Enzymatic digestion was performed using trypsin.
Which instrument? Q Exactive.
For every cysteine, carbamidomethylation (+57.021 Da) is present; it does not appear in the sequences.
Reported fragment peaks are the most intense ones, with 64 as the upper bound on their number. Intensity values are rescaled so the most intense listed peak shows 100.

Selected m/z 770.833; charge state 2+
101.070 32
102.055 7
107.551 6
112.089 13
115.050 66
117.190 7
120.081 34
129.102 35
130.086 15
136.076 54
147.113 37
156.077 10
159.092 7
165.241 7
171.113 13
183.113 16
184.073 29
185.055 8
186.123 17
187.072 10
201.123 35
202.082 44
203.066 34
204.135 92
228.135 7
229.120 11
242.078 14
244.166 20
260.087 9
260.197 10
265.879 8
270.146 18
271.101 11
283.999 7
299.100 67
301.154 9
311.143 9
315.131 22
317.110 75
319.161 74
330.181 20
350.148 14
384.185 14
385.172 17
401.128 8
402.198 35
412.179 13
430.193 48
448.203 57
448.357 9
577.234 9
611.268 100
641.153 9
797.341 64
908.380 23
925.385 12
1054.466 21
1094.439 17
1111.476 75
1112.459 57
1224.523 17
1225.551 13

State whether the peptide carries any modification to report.
No.

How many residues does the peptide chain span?
Number of residues: 14.

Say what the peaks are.
101.070 = Q immonium; 102.055 = E immonium; 115.050 = b2; 129.102 = y1-H2O; 130.086 = y1-NH3; 136.076 = Y immonium; 147.113 = y1; 159.092 = W immonium; 171.113 = internal-LG; 184.073 = b3-H2O; 185.055 = internal-SD-H2O; 186.123 = y2-H2O; 187.072 = internal-GE; 201.123 = internal-DL-CO; 202.082 = b3; 203.066 = internal-SD; 204.135 = y2; 229.120 = internal-DL; 242.078 = internal-GSD-H2O; 260.087 = internal-GSD; 299.100 = b4-H2O; 301.154 = y3-H2O; 315.131 = internal-GEQ; 317.110 = b4; 319.161 = y3; 350.148 = internal-WY; 402.198 = a5; 412.179 = b5-H2O; 430.193 = b5; 448.203 = y4; 611.268 = y5; 797.341 = y6; 908.380 = y7-NH3; 1094.439 = y9-NH3; 1111.476 = y9

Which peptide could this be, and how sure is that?
#1 GGSDLGEQWYEDGK (prob. 99%)

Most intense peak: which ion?
The peak at m/z 611.268 is the ion y5, which here means the last 5 residues (YEDGK), charge 1+.

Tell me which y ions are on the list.
y1, y2, y3, y4, y5, y6 and y9.

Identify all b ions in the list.
b2, b3, b4 and b5.

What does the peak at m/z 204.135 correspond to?
That peak, m/z 204.135, is y2: the last 2 residues (GK), charge 1+.